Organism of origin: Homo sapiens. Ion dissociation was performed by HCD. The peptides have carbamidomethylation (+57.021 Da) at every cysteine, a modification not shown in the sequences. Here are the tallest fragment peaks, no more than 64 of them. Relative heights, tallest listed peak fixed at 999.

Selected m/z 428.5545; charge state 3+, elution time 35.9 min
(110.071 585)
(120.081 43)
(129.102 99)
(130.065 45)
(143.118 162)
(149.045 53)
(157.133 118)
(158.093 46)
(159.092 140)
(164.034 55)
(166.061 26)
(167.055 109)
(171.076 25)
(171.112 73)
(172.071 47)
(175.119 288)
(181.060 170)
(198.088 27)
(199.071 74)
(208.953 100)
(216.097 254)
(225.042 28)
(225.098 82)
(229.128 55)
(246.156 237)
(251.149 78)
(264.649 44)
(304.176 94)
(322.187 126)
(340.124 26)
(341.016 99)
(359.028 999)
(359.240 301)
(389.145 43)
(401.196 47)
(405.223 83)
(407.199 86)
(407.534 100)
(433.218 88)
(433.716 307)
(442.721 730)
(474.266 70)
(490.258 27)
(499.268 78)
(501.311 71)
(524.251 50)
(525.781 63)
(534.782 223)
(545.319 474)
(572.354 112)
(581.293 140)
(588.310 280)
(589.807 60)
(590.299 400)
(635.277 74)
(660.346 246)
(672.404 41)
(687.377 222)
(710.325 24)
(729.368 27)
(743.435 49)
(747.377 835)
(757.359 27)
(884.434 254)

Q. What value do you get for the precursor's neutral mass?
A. 1282.642 Da; that is (m/z − 1.00728) times 3.

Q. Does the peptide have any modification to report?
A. No, nothing to report.

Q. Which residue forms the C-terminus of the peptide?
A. Arginine (R)

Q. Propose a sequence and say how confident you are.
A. SQALHSDWLAR (prob. 99%)

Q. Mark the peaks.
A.
175.12 y1
246.16 y2
359.24 y3
545.32 y4
660.35 y5
747.38 y6
884.43 y7
442.72 y7^2
499.27 y8^2
534.78 y9^2
216.10 b2
158.09 y1-NH3
229.13 y2-NH3
264.65 y4-NH3^2
729.37 y6-H2O
433.72 y7-H2O^2
490.26 y8-H2O^2
525.78 y9-H2O^2
589.81 y10-H2O^2
590.30 y10-NH3^2
198.09 b2-H2O
199.07 b2-NH3
225.10 internal HS
251.15 internal LH
322.19 internal ALH
340.12 internal HSD
389.15 internal SDW
110.07 H immonium
159.09 W immonium